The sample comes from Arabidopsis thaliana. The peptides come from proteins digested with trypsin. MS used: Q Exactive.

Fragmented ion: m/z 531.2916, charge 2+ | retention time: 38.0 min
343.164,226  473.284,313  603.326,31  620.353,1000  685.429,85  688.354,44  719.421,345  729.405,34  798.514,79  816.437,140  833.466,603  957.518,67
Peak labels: 620.353 y5 | 833.466 y7 | 719.421 y6 | 473.284 y4 | 343.164 b3 | 816.437 y7-NH3 | 603.326 y5-NH3
Candidate sequences: {"DLNVFANLR": "secure, 99%"}
Modifications: none
Elemental formula: C47H76N14O14
Mass error: +2.0 ppm
Explained intensity: 90%
Precursor neutral mass: 1060.569 Da
Stretches of unproven order: D1-L2, A6-R9